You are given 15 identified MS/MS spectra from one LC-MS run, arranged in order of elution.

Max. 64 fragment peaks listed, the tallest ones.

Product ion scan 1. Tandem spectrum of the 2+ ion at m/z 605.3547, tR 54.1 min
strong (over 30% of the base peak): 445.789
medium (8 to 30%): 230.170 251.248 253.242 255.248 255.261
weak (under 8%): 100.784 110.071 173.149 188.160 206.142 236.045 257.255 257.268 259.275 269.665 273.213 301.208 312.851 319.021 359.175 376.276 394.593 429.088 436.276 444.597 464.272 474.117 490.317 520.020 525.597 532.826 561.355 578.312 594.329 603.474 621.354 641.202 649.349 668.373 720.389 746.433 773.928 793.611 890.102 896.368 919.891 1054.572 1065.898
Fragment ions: 230.170 -> cleaved tag, 273.213 -> a1, 301.208 -> b1, 376.276 -> y1, 436.276 -> a2, 464.272 -> b2, 490.317 -> y2, 561.355 -> y3, 578.312 -> b3, 621.354 -> a4, 649.349 -> b4, 720.389 -> b5, 746.433 -> y5
Assignment: (+229.16)-AYNAANK(+229.16) (90%)

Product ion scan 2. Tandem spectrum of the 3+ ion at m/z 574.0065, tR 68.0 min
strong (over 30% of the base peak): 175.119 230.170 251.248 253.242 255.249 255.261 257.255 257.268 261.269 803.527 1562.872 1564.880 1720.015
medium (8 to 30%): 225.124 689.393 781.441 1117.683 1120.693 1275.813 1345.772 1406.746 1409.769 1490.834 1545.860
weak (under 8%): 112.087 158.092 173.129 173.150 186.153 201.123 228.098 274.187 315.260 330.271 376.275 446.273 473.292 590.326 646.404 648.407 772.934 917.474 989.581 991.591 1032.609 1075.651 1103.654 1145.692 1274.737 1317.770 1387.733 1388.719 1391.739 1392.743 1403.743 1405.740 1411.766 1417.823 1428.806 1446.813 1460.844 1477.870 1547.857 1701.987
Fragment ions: 112.087 -> imm(R-NH3), 158.092 -> y1-NH3, 175.119 -> y1, 225.124 -> b2-H2O, 230.170 -> cleaved tag, 274.187 -> y2, 446.273 -> y4, 803.527 -> y5, 917.474 -> b6, 1274.737 -> b7, 1275.813 -> y7, 1317.770 -> a8, 1345.772 -> b8, 1428.806 -> b9-H2O, 1446.813 -> b9, 1460.844 -> y9-NH3, 1477.870 -> y9
Assignment: (+42.01)-SLSDK(+229.16)DK(+229.16)ATVR (90%)

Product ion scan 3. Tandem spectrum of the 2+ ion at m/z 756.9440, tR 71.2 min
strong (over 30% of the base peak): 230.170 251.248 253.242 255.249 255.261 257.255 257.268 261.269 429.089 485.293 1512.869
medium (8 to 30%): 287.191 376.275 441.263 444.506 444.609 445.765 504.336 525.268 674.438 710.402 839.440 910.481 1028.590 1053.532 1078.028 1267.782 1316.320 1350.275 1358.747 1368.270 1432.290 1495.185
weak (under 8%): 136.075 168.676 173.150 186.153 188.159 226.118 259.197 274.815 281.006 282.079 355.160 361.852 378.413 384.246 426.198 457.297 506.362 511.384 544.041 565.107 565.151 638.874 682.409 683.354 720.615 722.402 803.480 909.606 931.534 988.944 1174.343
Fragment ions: 230.170 -> cleaved tag, 259.197 -> a1, 287.191 -> b1, 376.275 -> y1, 384.246 -> b2, 457.297 -> a3, 485.293 -> b3, 504.336 -> y2, 674.438 -> y4, 682.409 -> a5, 710.402 -> b5, 803.480 -> y5, 839.440 -> b6, 910.481 -> b7, 931.534 -> y6, 1028.590 -> y7, 1512.869 -> precursor
Assignment: (+229.16)-GPTPQEAVQK(+229.16) (99%)

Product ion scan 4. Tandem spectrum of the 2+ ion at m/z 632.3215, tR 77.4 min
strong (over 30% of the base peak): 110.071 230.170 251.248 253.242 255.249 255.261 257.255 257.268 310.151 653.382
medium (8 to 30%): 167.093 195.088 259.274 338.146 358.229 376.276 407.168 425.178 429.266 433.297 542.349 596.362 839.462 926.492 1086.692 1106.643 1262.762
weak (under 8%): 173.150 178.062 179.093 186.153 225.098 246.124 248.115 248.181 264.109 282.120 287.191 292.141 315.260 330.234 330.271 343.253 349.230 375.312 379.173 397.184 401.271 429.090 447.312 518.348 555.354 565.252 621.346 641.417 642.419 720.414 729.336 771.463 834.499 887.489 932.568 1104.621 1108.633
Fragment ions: 110.071 -> imm(H), 230.170 -> cleaved tag, 264.109 -> internal GHS-H2O, 282.120 -> internal GHS, 310.151 -> a3, 338.146 -> b3, 376.276 -> y1, 397.184 -> a4, 407.168 -> b4-H2O, 425.178 -> b4, 433.297 -> y2, 596.362 -> y3, 653.382 -> y4, 839.462 -> y5, 926.492 -> y6
Assignment: (+42.01)-TGHSWGYGK(+229.16) (99%)

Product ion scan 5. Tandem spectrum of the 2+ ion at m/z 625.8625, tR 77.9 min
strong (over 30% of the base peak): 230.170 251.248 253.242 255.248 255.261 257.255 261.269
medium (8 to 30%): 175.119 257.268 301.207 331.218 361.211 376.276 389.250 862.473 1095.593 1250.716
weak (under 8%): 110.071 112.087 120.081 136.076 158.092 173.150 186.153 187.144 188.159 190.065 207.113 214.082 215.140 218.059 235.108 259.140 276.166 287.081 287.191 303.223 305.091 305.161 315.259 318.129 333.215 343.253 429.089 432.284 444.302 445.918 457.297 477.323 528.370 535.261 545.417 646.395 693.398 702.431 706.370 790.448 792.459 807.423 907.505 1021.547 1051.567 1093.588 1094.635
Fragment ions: 112.087 -> imm(R-NH3), 158.092 -> y1-NH3, 175.119 -> y1, 230.170 -> cleaved tag, 259.140 -> y2-NH3, 276.166 -> y2, 303.223 -> a1, 331.218 -> b1, 389.250 -> y3, 444.302 -> b2, 646.395 -> b4, 706.370 -> y6, 807.423 -> y7, 862.473 -> b6, 1250.716 -> precursor
Assignment: (+229.16)-TITTTDITR (90%)

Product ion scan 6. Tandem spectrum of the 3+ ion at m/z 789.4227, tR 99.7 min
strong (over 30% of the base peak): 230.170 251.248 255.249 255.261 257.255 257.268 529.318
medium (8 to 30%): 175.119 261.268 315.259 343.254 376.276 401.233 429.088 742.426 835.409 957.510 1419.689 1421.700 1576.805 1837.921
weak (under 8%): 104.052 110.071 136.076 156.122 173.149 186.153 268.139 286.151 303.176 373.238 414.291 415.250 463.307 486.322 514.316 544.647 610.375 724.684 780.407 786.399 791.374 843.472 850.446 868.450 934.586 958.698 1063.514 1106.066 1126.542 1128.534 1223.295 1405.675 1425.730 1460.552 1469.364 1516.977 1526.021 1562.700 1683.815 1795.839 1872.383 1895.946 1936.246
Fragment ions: 230.170 -> cleaved tag, 315.259 -> a1, 343.254 -> b1, 376.276 -> y1, 414.291 -> b2, 463.307 -> y2, 529.318 -> b3, 610.375 -> y3, 786.399 -> b5, 850.446 -> y5-H2O, 1126.542 -> y7, 1837.921 -> y11
Assignment: (+229.16)-LADPC(+57.02)PK(+229.16)EEEEFSK(+229.16) (90%)

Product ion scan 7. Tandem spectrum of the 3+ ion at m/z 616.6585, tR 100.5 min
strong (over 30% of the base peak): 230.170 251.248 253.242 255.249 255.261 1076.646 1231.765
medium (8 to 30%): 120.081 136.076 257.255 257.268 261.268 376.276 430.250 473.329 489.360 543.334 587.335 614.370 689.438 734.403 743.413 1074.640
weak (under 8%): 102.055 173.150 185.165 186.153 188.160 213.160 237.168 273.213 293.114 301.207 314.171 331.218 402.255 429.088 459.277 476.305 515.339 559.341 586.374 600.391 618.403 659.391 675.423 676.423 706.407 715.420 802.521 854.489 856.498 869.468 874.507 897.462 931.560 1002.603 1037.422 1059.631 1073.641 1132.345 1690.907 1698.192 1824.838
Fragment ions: 102.055 -> imm(E), 120.081 -> imm(F), 136.076 -> imm(Y), 230.170 -> cleaved tag, 237.168 -> y2++, 331.218 -> b1, 376.276 -> y1, 459.277 -> b2, 473.329 -> y2, 559.341 -> a3, 587.335 -> b3, 659.391 -> y4, 706.407 -> a4, 734.403 -> b4, 869.468 -> a5, 897.462 -> b5
Assignment: (+229.16)-TQQFYYEADPK(+229.16) (99%)

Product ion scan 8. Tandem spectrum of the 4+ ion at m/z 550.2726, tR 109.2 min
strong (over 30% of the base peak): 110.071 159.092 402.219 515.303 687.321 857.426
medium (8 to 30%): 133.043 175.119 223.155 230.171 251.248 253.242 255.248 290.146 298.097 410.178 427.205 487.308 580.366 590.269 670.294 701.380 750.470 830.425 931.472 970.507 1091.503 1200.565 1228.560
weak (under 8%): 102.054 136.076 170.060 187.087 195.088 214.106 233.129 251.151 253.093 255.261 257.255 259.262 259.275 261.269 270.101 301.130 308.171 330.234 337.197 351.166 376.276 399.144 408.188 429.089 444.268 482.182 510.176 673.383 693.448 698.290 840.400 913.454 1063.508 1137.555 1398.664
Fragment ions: 102.054 -> imm(E), 110.071 -> imm(H), 133.043 -> imm(C(cam)), 136.076 -> imm(Y), 159.092 -> imm(W), 175.119 -> y1, 214.106 -> y3++, 223.155 -> internal HI-CO, 230.171 -> cleaved tag, 251.151 -> internal HI, 253.093 -> internal HD, 270.101 -> internal C(+57.02)H-CO, 290.146 -> y2, 298.097 -> internal C(+57.02)H, 301.130 -> internal YH, 308.171 -> internal HIG, 399.144 -> internal TC(+57.02)H, 402.219 -> b2, 410.178 -> y3-NH3, 427.205 -> y3, 487.308 -> a3, 515.303 -> b3, 590.269 -> y4, 670.294 -> y5-NH3, 673.383 -> a4, 687.321 -> y5, 701.380 -> b4, 830.425 -> b5, 840.400 -> y7-NH3, 857.426 -> y7, 913.454 -> b6-H2O, 931.472 -> b6, 970.507 -> y8, 1063.508 -> a7, 1091.503 -> b7, 1200.565 -> a8, 1228.560 -> b8, 1398.664 -> b10
Assignment: (+229.16)-GDLWETC(+57.02)HIGLPYHDR (99%)

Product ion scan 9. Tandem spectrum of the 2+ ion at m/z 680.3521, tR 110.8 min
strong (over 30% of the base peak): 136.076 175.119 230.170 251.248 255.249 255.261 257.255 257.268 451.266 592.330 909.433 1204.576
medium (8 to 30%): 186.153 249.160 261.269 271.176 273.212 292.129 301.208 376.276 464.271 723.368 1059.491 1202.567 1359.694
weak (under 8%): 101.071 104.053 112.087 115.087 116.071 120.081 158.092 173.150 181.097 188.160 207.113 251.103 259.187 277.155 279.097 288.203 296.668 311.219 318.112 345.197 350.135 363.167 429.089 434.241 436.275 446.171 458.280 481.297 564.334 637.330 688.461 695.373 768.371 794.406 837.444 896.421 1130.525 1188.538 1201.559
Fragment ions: 101.071 -> imm(Q), 104.053 -> imm(M), 112.087 -> imm(R-NH3), 136.076 -> imm(Y), 158.092 -> y1-NH3, 175.119 -> y1, 230.170 -> cleaved tag, 271.176 -> y2-NH3, 273.212 -> a1, 288.203 -> y2, 301.208 -> b1, 318.112 -> internal MAD, 350.135 -> internal ADY, 434.241 -> y3-NH3, 436.275 -> a2, 446.171 -> internal QMAD, 451.266 -> y3, 464.271 -> b2, 564.334 -> a3, 592.330 -> b3, 637.330 -> y5, 695.373 -> a4, 723.368 -> b4, 768.371 -> y6, 794.406 -> b5, 896.421 -> y7, 909.433 -> b6, 1059.491 -> y8, 1359.694 -> precursor
Assignment: (+229.16)-AYQMADYLR (99%)

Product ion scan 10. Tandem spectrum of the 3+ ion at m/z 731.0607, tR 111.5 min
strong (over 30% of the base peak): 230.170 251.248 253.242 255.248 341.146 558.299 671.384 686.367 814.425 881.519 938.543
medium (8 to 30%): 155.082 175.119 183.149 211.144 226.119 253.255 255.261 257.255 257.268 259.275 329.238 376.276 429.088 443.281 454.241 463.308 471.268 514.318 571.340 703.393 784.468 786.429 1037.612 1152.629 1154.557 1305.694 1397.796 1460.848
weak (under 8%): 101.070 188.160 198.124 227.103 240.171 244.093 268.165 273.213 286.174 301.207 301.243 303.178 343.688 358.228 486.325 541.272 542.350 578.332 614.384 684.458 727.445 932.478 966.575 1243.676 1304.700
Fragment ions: 101.070 -> imm(Q), 155.082 -> internal PG, 175.119 -> y1, 183.149 -> internal PL-CO, 198.124 -> internal QP-CO, 211.144 -> internal PL, 226.119 -> internal QP, 230.170 -> cleaved tag, 244.093 -> internal DQ, 268.165 -> internal GPL, 301.243 -> a1, 329.238 -> b1, 341.146 -> internal DQP, 443.281 -> b2, 454.241 -> y4-NH3, 471.268 -> y4, 486.325 -> a3, 514.318 -> b3, 541.272 -> y5-NH3, 558.299 -> y5, 571.340 -> b4, 671.384 -> y6, 686.367 -> b5, 784.468 -> y7, 786.429 -> a6, 814.425 -> b6, 881.519 -> y8, 938.543 -> y9, 1037.612 -> y10, 1152.629 -> y11, 1154.557 -> b10
Assignment: (+229.16)-VNAGDQPGADVGPLISPQAR (99%)

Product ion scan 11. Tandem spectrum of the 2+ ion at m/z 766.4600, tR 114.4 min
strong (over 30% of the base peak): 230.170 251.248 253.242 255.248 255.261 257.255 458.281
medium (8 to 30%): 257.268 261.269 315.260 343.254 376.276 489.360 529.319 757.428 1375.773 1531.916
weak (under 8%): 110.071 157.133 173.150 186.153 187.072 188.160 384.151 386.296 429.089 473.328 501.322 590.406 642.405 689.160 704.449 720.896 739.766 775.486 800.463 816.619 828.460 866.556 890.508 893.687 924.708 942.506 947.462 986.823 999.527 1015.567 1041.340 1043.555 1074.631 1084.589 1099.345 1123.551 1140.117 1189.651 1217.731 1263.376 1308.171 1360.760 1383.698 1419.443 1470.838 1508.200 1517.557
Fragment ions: 230.170 -> cleaved tag, 315.260 -> a1, 343.254 -> b1, 376.276 -> y1, 458.281 -> b2, 489.360 -> y2, 501.322 -> a3, 529.319 -> b3, 590.406 -> y3, 642.405 -> b4, 704.449 -> y4, 757.428 -> b5, 775.486 -> y5, 828.460 -> b6, 890.508 -> y6, 942.506 -> b7, 1015.567 -> a8, 1043.555 -> b8, 1074.631 -> y8, 1189.651 -> y9, 1531.916 -> precursor
Assignment: (+229.16)-IDAIDANTIK(+229.16) (99%)

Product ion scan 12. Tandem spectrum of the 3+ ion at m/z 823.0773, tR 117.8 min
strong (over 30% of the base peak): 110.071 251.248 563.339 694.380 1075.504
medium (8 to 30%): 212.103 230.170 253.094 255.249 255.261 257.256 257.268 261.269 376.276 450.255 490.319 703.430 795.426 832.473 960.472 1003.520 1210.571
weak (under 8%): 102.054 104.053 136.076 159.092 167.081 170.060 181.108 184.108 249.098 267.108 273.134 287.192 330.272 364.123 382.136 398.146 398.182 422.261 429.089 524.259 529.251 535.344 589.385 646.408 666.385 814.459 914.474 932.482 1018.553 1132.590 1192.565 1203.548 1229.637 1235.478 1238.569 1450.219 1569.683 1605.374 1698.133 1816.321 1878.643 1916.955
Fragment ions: 102.054 -> imm(E), 104.053 -> imm(M), 110.071 -> imm(H), 136.076 -> imm(Y), 159.092 -> imm(W), 184.108 -> internal PN-CO, 212.103 -> internal PN, 230.170 -> cleaved tag, 249.098 -> internal EH-H2O, 253.094 -> internal HD, 267.108 -> internal EH, 287.192 -> b1, 364.123 -> internal EHD-H2O, 376.276 -> y1, 382.136 -> internal EHD, 398.146 -> internal MEH, 398.182 -> internal PNW, 422.261 -> a2, 450.255 -> b2, 490.319 -> y2, 529.251 -> b7-H2O++, 535.344 -> a3, 563.339 -> b3, 589.385 -> y3, 646.408 -> y4, 666.385 -> a4, 694.380 -> b4, 703.430 -> y5, 814.459 -> y6-H2O, 832.473 -> y6, 932.482 -> a6, 960.472 -> b6, 1018.553 -> y7, 1075.504 -> b7, 1132.590 -> y8, 1210.571 -> a8, 1229.637 -> y9, 1238.569 -> b8
Assignment: (+229.16)-GYLMEHDYPNWEGGVNK(+229.16) (99%)

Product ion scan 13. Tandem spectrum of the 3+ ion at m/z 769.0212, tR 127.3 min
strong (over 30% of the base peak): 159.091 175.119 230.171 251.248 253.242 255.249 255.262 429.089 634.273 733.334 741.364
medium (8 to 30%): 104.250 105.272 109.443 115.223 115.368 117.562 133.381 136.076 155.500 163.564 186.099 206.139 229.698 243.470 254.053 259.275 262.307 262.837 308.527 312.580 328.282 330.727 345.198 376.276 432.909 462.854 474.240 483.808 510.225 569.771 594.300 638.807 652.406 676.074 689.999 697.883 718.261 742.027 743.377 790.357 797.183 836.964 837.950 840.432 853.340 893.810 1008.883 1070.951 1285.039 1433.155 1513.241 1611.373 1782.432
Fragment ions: 136.076 -> imm(Y), 159.091 -> imm(W), 175.119 -> y1, 230.171 -> cleaved tag, 345.198 -> b1, 474.240 -> b2, 594.300 -> y5, 634.273 -> b3, 733.334 -> b4, 741.364 -> y6, 790.357 -> b5, 840.432 -> y7
Assignment: (+229.16)-DEC(+57.02)VGNNSSSWVFGYAQR (99%)

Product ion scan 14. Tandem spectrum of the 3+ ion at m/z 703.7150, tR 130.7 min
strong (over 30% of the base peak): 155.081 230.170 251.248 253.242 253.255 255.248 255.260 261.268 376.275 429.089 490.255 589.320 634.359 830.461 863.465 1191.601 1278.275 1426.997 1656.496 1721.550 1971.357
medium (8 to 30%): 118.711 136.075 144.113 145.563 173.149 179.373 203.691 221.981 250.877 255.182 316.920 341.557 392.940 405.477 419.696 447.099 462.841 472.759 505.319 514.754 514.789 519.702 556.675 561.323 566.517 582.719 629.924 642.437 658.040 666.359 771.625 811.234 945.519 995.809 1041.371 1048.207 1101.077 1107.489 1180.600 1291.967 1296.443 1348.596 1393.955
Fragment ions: 136.075 -> imm(Y), 230.170 -> cleaved tag, 376.275 -> y1, 490.255 -> b2, 505.319 -> y2, 561.323 -> a3, 589.320 -> b3, 634.359 -> y3, 830.461 -> b5, 863.465 -> y5, 1180.600 -> y8
Assignment: (+229.16)-MEVLQVPGYTQEEK(+229.16) (99%)

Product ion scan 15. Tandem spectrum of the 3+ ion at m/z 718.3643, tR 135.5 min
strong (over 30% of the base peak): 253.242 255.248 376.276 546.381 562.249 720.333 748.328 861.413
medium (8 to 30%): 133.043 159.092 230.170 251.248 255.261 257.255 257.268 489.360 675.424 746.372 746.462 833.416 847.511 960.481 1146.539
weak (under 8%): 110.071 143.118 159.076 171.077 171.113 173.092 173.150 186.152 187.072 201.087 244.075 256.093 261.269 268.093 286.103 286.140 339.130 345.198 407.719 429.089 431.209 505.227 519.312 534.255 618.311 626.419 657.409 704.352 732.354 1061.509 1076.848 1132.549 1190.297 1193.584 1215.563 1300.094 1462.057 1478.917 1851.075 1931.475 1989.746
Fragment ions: 133.043 -> imm(C(cam)), 143.118 -> internal VA-CO, 159.076 -> internal AD-CO, 159.092 -> imm(W), 171.113 -> internal VA, 173.092 -> internal TA, 187.072 -> internal AD, 201.087 -> internal AE, 230.170 -> cleaved tag, 286.140 -> internal VAD, 345.198 -> b1, 376.276 -> y1, 489.360 -> y2, 505.227 -> b2, 534.255 -> a3, 546.381 -> y3, 562.249 -> b3, 657.409 -> y4-H2O, 675.424 -> y4, 720.333 -> a4, 746.462 -> y5, 748.328 -> b4, 833.416 -> a5, 847.511 -> y6, 861.413 -> b5, 960.481 -> b6, 1146.539 -> b8
Assignment: (+229.16)-DC(+57.02)GWIVADC(+57.02)TAEGLK(+229.16) (99%)

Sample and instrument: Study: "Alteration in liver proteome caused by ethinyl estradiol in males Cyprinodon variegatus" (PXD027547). The biological material was derived from Cyprinodon variegatus. The digesting enzyme was trypsin. Acquired on LTQ Orbitrap Elite.